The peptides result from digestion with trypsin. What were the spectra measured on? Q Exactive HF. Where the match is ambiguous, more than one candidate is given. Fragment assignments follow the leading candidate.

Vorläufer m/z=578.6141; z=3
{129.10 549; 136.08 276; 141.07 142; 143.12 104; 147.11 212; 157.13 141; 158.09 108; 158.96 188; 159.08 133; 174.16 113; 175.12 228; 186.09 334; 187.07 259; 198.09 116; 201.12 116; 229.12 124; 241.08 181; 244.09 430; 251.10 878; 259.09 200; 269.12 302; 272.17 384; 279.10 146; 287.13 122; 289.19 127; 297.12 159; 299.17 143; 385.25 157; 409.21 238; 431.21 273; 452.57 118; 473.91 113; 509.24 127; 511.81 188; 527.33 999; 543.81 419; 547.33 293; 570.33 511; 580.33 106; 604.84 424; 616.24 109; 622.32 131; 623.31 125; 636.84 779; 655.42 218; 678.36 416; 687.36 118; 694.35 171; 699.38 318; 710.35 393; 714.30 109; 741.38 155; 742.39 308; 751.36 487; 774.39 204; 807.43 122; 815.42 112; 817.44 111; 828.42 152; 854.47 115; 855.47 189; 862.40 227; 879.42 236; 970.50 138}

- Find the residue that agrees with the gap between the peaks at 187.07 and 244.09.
  Observed 57.02, residue mass 57.02, matched to glycine (G).

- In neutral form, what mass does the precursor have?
  1732.820 Da, from (m/z − 1.00728) × 3.

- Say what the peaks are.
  [(175.12, "y1 +R"), (527.33, "y5"), (655.42, "y6 +K"), (543.81, "y10²⁺"), (636.84, "y12²⁺ +DA"), (710.35, "y13²⁺ +M[Oxidation]"), (774.39, "y15²⁺ +GA"), (187.07, "b2 +AD"), (244.09, "b3 +G"), (158.09, "y1-NH3"), (511.81, "y10-CH4SO²⁺"), (604.84, "y12-CH4SO²⁺"), (678.36, "y13-CH4SO²⁺"), (742.39, "y15-CH4SO²⁺"), (297.12, "b4-H2O"), (159.08, "a2")]

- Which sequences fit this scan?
  ADGAM[Oxidation]DAGNM[Oxidation]LKPALAR
Assignment confidence: 99%
Further peaks fit a co-eluting peptide: DYQELM[Oxidation]NTK/2 at m/z 579.26, with y1 147.11, b2 279.10, y4 509.24, y5 622.32, y6 751.36, y7 879.42